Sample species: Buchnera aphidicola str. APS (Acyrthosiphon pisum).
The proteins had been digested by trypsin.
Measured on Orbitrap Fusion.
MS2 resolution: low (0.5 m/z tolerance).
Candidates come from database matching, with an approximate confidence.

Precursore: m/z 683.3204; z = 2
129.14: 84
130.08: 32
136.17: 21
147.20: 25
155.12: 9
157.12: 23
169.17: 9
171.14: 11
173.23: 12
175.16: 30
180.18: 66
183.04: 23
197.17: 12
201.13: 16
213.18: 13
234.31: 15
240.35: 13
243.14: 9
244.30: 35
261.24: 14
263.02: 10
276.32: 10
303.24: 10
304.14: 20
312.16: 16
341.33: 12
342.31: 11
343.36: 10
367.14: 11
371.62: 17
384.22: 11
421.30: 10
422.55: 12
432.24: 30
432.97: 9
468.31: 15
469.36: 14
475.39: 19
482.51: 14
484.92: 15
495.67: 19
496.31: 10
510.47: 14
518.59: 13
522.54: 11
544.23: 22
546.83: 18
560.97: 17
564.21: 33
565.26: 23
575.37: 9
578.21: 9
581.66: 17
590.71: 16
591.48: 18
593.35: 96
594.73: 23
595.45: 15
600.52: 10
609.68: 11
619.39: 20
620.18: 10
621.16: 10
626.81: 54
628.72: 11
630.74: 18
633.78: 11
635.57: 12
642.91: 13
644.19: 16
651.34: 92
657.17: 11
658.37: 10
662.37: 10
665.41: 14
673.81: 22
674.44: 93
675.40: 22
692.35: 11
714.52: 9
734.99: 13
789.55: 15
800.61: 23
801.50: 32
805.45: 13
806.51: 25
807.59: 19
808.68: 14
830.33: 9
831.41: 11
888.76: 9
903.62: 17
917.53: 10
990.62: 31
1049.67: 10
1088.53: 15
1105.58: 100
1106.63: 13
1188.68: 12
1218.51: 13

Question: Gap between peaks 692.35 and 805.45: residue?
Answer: They sit 113.10 apart, and that matches leucine or isoleucine (L/I) (residue mass 113.08).

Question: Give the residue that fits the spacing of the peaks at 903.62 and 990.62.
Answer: The residue mass of serine (S) is 87.03, which matches the gap of 87.00.

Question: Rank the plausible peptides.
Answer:
1) IM(ox)DSNDLEKER, 99%

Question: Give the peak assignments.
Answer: y1-H2O = 157.12, y1 = 175.16, b2-H2O = 243.14, b2 = 261.24, y2 = 304.14, y3 = 432.24, y10++ = 626.81, b6 = 692.35, y6 = 789.55, b7 = 805.45, y7 = 903.62, y8 = 990.62, y9-NH3 = 1088.53, y9 = 1105.58, y9 13C = 1106.63

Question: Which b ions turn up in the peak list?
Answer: b2, b6 and b7.

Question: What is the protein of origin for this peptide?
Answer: Large ribosomal subunit assembly factor BipA (bipA, P57508), residues 42 to 52.